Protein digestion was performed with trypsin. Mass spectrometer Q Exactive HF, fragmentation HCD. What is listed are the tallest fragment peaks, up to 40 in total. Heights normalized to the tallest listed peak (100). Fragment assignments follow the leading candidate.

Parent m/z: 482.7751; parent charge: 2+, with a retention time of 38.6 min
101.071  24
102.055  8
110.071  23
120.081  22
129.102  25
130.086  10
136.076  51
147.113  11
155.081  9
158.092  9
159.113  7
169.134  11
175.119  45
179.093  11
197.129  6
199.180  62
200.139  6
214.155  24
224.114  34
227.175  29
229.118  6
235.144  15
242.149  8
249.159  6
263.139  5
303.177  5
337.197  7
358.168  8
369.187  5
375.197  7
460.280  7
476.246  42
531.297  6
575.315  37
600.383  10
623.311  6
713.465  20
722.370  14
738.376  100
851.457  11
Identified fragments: 175.119: y1 +R; 375.197: y3 +AE; 476.246: y4 +T; 575.315: y5 +V; 738.376: y6 +Y; 851.457: y7 +L; 227.175: b2 +LL; 158.092: y1-NH3; 358.168: y3-NH3; 199.180: a2; 235.144: internal-YV-CO; 263.139: internal-YV; 102.055: imm(E); 136.076: imm(Y)
Shortlist:
1) LLYVTAER | very strong
Molecular formula: C44H73N11O13 | Calculated monoisotopic mass: 963.5389 Da | Precursor error: -3.4 ppm | Intensity explained: 57% | Backbone bonds with an ion: 6 of 7 | Measured neutral mass: 963.536 Da | Order not fixed by the main ion series: A6-E7